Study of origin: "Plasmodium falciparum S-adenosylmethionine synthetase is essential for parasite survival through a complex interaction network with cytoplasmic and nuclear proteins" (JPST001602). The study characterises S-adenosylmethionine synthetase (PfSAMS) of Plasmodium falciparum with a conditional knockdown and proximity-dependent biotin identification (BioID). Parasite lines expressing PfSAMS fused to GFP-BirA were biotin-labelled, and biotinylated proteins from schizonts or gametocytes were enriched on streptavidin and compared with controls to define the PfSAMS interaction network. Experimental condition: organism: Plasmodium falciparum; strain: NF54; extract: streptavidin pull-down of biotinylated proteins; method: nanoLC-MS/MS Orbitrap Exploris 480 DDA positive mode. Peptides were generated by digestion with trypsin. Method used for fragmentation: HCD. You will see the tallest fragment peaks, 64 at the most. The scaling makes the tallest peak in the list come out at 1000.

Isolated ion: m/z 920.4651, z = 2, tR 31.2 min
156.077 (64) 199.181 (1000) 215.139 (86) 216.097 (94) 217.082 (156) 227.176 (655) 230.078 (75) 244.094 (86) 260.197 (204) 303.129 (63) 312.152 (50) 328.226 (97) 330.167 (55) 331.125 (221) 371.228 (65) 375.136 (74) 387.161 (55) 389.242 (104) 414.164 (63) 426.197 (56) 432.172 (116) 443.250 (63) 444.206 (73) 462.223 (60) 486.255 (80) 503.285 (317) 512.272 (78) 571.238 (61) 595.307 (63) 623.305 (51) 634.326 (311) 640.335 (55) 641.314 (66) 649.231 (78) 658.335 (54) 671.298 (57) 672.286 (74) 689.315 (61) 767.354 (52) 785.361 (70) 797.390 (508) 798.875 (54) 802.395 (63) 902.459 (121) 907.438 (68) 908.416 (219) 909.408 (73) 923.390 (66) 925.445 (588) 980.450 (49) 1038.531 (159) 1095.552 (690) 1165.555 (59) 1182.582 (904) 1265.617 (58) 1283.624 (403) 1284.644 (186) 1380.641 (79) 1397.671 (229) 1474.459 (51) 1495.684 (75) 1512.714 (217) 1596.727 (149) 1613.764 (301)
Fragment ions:
- y2, 260.197
- y3, 389.242
- y4, 503.285
- y5, 634.326
- y6, 797.390
- y7, 925.445
- y8, 1038.531
- y9, 1095.552
- y10, 1182.582
- y11, 1283.624
- y12, 1397.671
- y13, 1512.714
- y14, 1613.764
- b2, 227.176
- b3, 328.226
- b4, 443.250
- b6, 658.335
- b8, 802.395
- y3-18, 371.228
- y4-17, 486.255
- y7-18, 907.438
- y7-17, 908.416
- y10-17, 1165.555
- y11-18, 1265.617
- y12-17, 1380.641
- y13-17, 1495.684
- y14-17, 1596.727
- y14-17^2, 798.875
- b6-18, 640.335
- b6-17, 641.314
- b8-17, 785.361
- a2, 199.181
- internal LT, 215.139
- internal NT, 216.097
- internal TD, 217.082
- internal DN, 230.078
- internal NE, 244.094
- internal NTS, 303.129
- internal LTD, 330.167
- internal TDN, 331.125
- internal MNE, 375.136
- internal TDNT, 432.172
- internal LTDN, 444.206
Call: LLTDNTSGIQYMNEIK
Estimated confidence: 99%
Other candidates: none
Chemical formula: C79H130N20O28S | Intensity explained: 86% | Termini: one end was not made by the enzyme | Stretches of unproven order: I15-K16